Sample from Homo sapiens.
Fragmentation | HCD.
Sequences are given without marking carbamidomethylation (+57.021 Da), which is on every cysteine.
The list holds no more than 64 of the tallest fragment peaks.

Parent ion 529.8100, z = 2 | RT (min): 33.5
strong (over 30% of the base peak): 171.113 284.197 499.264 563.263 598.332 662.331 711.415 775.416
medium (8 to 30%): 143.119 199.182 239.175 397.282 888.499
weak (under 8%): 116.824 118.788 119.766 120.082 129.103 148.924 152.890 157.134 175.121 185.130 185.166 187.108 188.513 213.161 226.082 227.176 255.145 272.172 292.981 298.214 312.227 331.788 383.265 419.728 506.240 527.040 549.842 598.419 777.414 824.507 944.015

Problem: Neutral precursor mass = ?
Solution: 1057.605 Da, which is the difference m/z − 1.00728 multiplied by 2.

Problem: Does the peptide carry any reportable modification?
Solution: Yes, it carries oxidation on M8.

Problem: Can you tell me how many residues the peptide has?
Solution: 10 residues.

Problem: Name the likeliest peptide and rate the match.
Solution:
* VAILVGSM[Oxidation]PR - 90%

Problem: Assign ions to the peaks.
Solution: 175.12 = y_1; 272.17 = y_2; 506.24 = y_4; 563.26 = y_5; 662.33 = y_6; 775.42 = y_7; 888.50 = y_8; 171.11 = b_2; 284.20 = b_3; 397.28 = b_4; 255.15 = y_2-NH3; 499.26 = y_5-CH4SO; 598.33 = y_6-CH4SO; 711.42 = y_7-CH4SO; 824.51 = y_8-CH4SO; 143.12 = a_2; 157.13 = int(AI-CO); 185.13 = int(AI); 185.17 = int(LV-CO); 199.18 = int(IL-CO); 213.16 = int(LV); 227.18 = int(IL); 298.21 = int(AIL); 383.27 = int(ILVG)

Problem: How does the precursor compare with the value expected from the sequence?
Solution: theoretical_mz=529.8050; error=+9.5 ppm.

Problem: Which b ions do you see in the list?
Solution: b2, b3 and b4.

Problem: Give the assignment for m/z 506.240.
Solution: m/z 506.240 is y_4: the last 4 residues (SMPR), charge 1+.